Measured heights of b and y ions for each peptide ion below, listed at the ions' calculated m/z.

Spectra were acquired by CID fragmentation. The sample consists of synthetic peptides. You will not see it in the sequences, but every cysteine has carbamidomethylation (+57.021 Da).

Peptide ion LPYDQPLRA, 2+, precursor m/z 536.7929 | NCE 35
211.144	5	b2
246.156	2	y2
374.207	4	b3
431.725	5	y7(2+)
456.293	22	y4
480.251	100	y8(2+)
489.234	11	b4
492.269	7	b8(2+)
584.352	15	y5
617.293	6	b5
699.378	15	y6
827.430	2	b7
862.442	19	y7
959.495	5	y8

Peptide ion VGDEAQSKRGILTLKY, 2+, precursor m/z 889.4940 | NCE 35
310.176	3	y2
423.260	1	y3
472.204	2	b5
524.308	3	y4
571.302	1	b11(2+)
600.262	2	b6
627.844	4	b12(2+)
637.392	3	y5
653.896	2	y11(2+)
678.367	6	b13(2+)
689.414	11	y12(2+)
734.910	20	b14(2+)
750.476	2	y6
753.936	21	y13(2+)
798.957	100	b15(2+)
807.497	9	y7
811.449	3	y14(2+)
815.389	2	b8
839.960	2	y15(2+)
963.599	3	y8
971.490	3	b9
1091.693	1	y9
1141.596	7	b11
1178.726	5	y10
1254.680	9	b12
1306.784	3	y11
1355.728	2	b13
1468.812	5	b14

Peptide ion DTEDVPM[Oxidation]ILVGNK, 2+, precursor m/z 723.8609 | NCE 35
318.177	10	y3
346.124	2	b3
417.246	7	y4
444.255	3	y8(2+)
461.151	11	b4
530.330	6	y5
560.220	39	b5
615.824	4	y11(2+)
643.414	4	y6
657.273	2	b6
666.347	2	y12(2+)
790.449	1	y7
804.308	2	b7
887.502	100	y8
917.392	4	b8
986.570	6	y9
1030.476	7	b9
1101.597	6	y10
1129.545	17	b10
1230.640	1	y11
1300.609	3	b12

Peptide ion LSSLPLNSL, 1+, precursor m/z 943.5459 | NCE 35
333.177	2	y3
498.292	2	b5
543.314	100	y5
611.376	4	b6
656.398	6	y6
725.419	8	b7
743.430	4	y7
812.451	7	b8
830.462	1	y8

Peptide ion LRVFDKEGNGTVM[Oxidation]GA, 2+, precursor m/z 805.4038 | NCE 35
270.192	5	b2
294.112	10	y3
516.329	15	b4
558.793	5	b10(2+)
609.317	5	b11(2+)
631.356	100	b5
658.852	20	b12(2+)
722.314	15	y8
732.369	25	b13(2+)
759.451	30	b6
760.880	40	b14(2+)
888.494	25	b7
945.515	10	b8
979.451	50	y10
1059.558	20	b9
1094.478	10	y11
1116.580	5	b10
1217.627	5	b11
1316.696	25	b12

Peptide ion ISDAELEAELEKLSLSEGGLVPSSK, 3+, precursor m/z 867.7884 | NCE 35
321.177	1	y3
418.230	48	y4
516.230	2	b5
517.298	11	y5
629.314	2	b6
630.382	4	y6
664.833	2	b12(2+)
687.404	10	y7
701.401	4	y14(2+)
721.375	3	b13(2+)
744.425	25	y8
758.357	3	b7
764.891	5	b14(2+)
765.922	4	y15(2+)
821.433	4	b15(2+)
822.464	4	y16(2+)
829.394	3	b8
886.986	1	y17(2+)
922.504	3	y18(2+)
929.470	7	b17(2+)
958.436	11	b9
960.500	15	y10
986.492	11	b19(2+)
1043.034	32	b20(2+)
1071.520	3	b10
1073.584	5	y11
1092.568	100	b21(2+)
1108.089	2	y21(2+)
1143.607	2	y22(2+)
1160.616	4	y12
1184.610	2	b23(2+)
1200.563	6	b11
1228.126	1	b24(2+)
1244.637	3	y24(2+)
1328.658	3	b12
1441.742	3	b13
1528.774	3	b14
1641.858	2	b15

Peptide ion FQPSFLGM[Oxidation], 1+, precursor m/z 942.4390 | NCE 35
483.227	3	y4
607.287	5	b5
667.312	100	y6
720.372	22	b6
777.393	10	b7

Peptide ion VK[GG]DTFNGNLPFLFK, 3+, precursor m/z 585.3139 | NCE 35
294.181	10	y2
326.197	18	y5(2+)
342.214	3	b2
353.182	4	b5(2+)
382.739	6	y6(2+)
407.265	4	y3
410.203	14	b6(2+)
438.714	7	b7(2+)
439.760	8	y7(2+)
457.241	3	b3
468.271	6	y8(2+)
495.736	17	b8(2+)
525.293	23	y9(2+)
552.278	75	b9(2+)
554.334	4	y4
558.288	4	b4
651.386	100	y5
674.338	1	b11(2+)
705.357	20	b5
706.864	3	y12(2+)
730.880	7	b12(2+)
764.471	18	y6
804.414	8	b13(2+)
819.400	5	b6
876.421	3	b7
878.513	6	y7
935.535	8	y8
990.464	5	b8
1049.578	1	y9
1103.548	2	b9

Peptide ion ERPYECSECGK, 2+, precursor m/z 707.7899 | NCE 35
204.134	3	y2
286.151	16	b2
290.623	2	y5(2+)
364.165	32	y3
493.208	5	y4
516.692	1	y8(2+)
526.211	2	b8(2+)
546.267	6	b4
565.218	9	y9(2+)
580.240	12	y5
606.226	7	b9(2+)
634.737	10	b10(2+)
643.269	100	y10(2+)
675.310	32	b5
740.270	20	y6
835.340	6	b6
869.313	7	y7
922.372	11	b7
1032.376	2	y8
1051.415	42	b8
1129.429	50	y9
1211.446	12	b9
1268.467	17	b10
1285.530	2	y10

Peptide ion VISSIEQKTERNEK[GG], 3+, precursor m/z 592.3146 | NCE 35
213.160	4	b2
509.767	1	y7(2+)
573.797	6	y8(2+)
629.350	1	b6
638.318	3	y9(2+)
694.860	2	y10(2+)
738.376	5	y11(2+)
757.894	2	b13(2+)
781.892	100	y12(2+)
838.434	2	y13(2+)

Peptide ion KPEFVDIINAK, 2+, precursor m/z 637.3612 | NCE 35
218.150	8	y2
226.155	23	b2
332.193	21	y3
337.198	20	y6(2+)
355.198	5	b3
445.277	18	y4
471.768	3	b8(2+)
502.266	8	b4
528.790	2	b9(2+)
558.361	67	y5
564.308	26	b10(2+)
573.314	100	y10(2+)
601.334	15	b5
673.388	30	y6
716.361	39	b6
772.456	23	y7
829.445	20	b7
919.525	43	y8
942.529	21	b8
1048.567	52	y9
1056.572	11	b9
1127.609	28	b10
1145.620	57	y10

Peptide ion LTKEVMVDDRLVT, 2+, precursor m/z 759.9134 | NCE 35
472.277	8	b4
488.319	5	y4
524.279	4	y9(2+)
571.345	9	b5
594.308	20	b10(2+)
603.346	12	y5
650.850	19	b11(2+)
652.848	19	y11(2+)
700.384	100	b12(2+)
702.385	11	b6
703.371	6	y12(2+)
718.373	14	y6
801.454	7	b7
817.441	12	y7
916.481	7	b8
948.482	22	y8
1031.508	4	b9
1047.550	14	y9
1176.593	9	y10
1300.693	2	b11
1304.688	1	y11